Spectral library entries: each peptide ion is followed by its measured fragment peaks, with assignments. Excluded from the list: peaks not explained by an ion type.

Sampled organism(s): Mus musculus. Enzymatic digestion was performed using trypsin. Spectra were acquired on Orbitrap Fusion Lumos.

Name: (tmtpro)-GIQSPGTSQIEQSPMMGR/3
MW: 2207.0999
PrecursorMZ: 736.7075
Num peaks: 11
175.12 537 y1
305.21 999 cleaved tag
362.24 417 b1
475.32 554 b2
591.27 312 y5
603.38 491 b3
678.30 271 y6
690.41 921 b4
806.36 337 y7
935.40 731 y8
1048.49 234 y9
Reliability: confident, 99%

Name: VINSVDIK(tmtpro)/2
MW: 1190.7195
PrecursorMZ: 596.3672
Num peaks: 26
159.11 53 int SV-CO
174.09 109 int NS-CO
184.07 107 int NS-H2O
185.16 669 a2
187.11 45 int SV
202.08 218 int NS
213.16 389 b2
228.13 102 int IN
283.14 156 int NSV-H2O
284.12 60 int SVD-H2O
297.16 91 int INS-H2O
301.15 113 int NSV
302.13 57 int SVD
305.21 176 cleaved tag
315.17 46 int INS
327.20 128 b3
396.22 166 b4-H2O
414.23 61 b4
416.18 86 int NSVD
451.32 999 y1
564.40 537 y2
661.42 37 y3-H2O
679.43 828 y3
778.50 169 y4
865.53 121 y5
979.57 84 y6
Reliability: confident, 99%